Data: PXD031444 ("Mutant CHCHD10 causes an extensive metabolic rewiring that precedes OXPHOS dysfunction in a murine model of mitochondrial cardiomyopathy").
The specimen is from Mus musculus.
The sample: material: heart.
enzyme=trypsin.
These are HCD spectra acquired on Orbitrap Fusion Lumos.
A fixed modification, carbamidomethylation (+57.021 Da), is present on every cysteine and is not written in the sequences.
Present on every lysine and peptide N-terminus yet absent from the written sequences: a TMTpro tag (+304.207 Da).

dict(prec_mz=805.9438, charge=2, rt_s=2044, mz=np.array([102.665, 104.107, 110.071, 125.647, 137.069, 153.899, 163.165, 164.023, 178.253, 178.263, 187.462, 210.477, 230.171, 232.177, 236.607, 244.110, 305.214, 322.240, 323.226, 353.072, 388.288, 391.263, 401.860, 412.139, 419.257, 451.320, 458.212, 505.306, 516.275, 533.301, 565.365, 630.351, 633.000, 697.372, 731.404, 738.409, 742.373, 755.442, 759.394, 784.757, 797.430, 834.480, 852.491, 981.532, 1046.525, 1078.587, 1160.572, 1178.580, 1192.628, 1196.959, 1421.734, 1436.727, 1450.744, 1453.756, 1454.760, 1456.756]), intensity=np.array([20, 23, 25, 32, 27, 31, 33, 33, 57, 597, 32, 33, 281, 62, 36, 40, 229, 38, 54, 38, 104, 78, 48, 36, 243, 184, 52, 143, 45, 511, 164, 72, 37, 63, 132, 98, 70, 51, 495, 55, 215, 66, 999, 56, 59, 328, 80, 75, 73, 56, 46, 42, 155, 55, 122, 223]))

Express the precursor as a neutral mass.
1609.873 Da, calculated as (m/z − 1.00728) × 2.

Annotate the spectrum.
y1 +K at 451.320, y2 +N at 565.365, y3 +W[Trp->Kynurenin] at 755.442, y4 +P at 852.491, y5 +E at 981.532, y6 +P at 1078.587, y7 +N at 1192.628, b1 +N at 419.257, b2 +N at 533.301, b3 +P at 630.351, b4 +E at 759.394, b6 +PW[Trp->Kynurenin] at 1046.525, b7 +N at 1160.572, y3-NH3 at 738.409, y4-H2O at 834.480, b2-NH3 at 516.275, b4-NH3 at 742.373, a1 at 391.263, a2 at 505.306, a4 at 731.404, prec-NH3++ at 797.430, whole tag at 305.214

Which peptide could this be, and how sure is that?
NNPEPW[Trp->Kynurenin]NK (90%)

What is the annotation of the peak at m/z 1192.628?
Ion: y7. m/z: 1192.628. Corresponds to the last 7 residues (NPEPWNK), charge 1+.